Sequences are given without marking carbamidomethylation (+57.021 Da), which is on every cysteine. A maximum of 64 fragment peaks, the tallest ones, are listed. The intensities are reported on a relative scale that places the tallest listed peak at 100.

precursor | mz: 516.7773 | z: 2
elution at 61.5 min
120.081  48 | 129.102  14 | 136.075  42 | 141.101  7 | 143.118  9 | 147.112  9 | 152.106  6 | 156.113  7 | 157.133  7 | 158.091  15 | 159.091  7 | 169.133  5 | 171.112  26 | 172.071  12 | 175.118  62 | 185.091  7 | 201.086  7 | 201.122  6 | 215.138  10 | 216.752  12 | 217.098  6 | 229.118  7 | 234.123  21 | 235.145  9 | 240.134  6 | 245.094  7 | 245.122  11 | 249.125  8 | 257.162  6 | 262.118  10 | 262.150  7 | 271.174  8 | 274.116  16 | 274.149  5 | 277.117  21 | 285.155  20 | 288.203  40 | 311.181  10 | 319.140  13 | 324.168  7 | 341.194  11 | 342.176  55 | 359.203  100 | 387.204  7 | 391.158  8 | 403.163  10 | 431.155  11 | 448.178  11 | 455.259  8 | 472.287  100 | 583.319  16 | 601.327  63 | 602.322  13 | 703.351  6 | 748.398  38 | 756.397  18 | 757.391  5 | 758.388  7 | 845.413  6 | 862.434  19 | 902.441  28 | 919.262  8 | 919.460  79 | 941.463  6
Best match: IGNFEIPSR [0.99]
Mods: none; Explained intensity: 70%; Cleavages seen: 8 of 8; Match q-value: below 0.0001; Protein match: Energy-dependent translational throttle protein EttA (ettA, B4EY48); Precursor neutral mass: 1031.540 Da; Residues whose order the peaks leave open: none
Fragment ions:
120.081  48 <imm F> | 129.102  14 <?> | 136.075  42 <?> | 141.101  7 <?> | 143.118  9 <a_2+> | 147.112  9 <?> | 152.106  6 <?> | 156.113  7 <?> | 157.133  7 <?> | 158.091  15 <y_1-NH3+> | 159.091  7 <?> | 169.133  5 <?> | 171.112  26 <b_2+> | 172.071  12 <int. GN> | 175.118  62 <y_1+> | 185.091  7 <int. PS> | 201.086  7 <?> | 201.122  6 <?> | 215.138  10 <?> | 216.752  12 <?> | 217.098  6 <?> | 229.118  7 <?> | 234.123  21 <int. NF-CO> | 235.145  9 <?> | 240.134  6 <?> | 245.094  7 <?> | 245.122  11 <y_2-NH3+> | 249.125  8 <int. FE-CO> | 257.162  6 <a_3+> | 262.118  10 <int. NF> | 262.150  7 <y_2+> | 271.174  8 <?> | 274.116  16 <?> | 274.149  5 <?> | 277.117  21 <int. FE> | 285.155  20 <b_3+> | 288.203  40 <?> | 311.181  10 <?> | 319.140  13 <int. GNF> | 324.168  7 <?> | 341.194  11 <y_3-H2O+> | 342.176  55 <y_3-NH3+> | 359.203  100 <y_3+> | 387.204  7 <?> | 391.158  8 <int. NFE> | 403.163  10 <?> | 431.155  11 <?> | 448.178  11 <int. GNFE> | 455.259  8 <y_4-NH3+> | 472.287  100 <y_4+> | 583.319  16 <y_5-H2O+> | 601.327  63 <y_5+> | 602.322  13 <?> | 703.351  6 <?> | 748.398  38 <y_6+> | 756.397  18 <?> | 757.391  5 <?> | 758.388  7 <?> | 845.413  6 <y_7-NH3+> | 862.434  19 <y_7+> | 902.441  28 <y_8-NH3+> | 919.262  8 <?> | 919.460  79 <y_8+> | 941.463  6 <?>

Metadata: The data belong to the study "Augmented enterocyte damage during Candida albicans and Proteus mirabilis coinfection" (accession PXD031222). The study's record names Candida albicans and Proteus mirabilis HI4320. Conditions of this sample: strain: HI4320; medium: KBM cell culture medium; treatment: none (unconditioned medium); time: 5 h. The protease used was trypsin. The instrument in this experiment was Q Exactive HF.